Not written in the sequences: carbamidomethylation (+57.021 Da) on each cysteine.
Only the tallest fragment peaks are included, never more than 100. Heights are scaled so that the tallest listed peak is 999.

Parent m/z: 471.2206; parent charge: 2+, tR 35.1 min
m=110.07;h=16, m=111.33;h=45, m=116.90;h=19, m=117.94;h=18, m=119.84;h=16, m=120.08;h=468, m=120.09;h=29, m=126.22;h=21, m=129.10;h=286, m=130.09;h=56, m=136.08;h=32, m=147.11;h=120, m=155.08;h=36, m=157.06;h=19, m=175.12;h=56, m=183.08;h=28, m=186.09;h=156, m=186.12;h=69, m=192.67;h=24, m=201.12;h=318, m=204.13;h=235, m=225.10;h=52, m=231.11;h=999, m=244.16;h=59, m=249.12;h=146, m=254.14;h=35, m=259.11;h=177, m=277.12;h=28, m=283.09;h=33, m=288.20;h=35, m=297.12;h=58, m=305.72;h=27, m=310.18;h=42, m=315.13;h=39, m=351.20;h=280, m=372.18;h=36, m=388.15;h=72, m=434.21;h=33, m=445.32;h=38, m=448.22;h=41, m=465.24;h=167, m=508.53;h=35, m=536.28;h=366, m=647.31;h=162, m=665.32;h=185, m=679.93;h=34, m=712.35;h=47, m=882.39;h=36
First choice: EFEANFGK [firm]
PTMs: none; Calculated monoisotopic mass: 940.4290 Da; Precursor error: -2.5 ppm; Bonds covered: 6 of 7; Protein match: Transcription termination factor 2, mitochondrial (MTERF2, Q49AM1); Precursor neutral mass: 940.427 Da
Labelled peaks: 120.08: imm. F, 129.10: y1-H2O, 130.09: y1-NH3, 147.11: y1, 186.12: y2-H2O, 204.13: y2, 249.12: a2, 259.11: b2-H2O, 277.12: b2, 297.12: int. EAN-H2O, 315.13: int. EAN, 351.20: y3, 388.15: b3-H2O, 448.22: y4-NH3, 465.24: y4, 536.28: y5, 647.31: y6-H2O, 665.32: y6

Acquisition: The material is from Homo sapiens. Digest: trypsin. For these spectra the fragmentation method was HCD.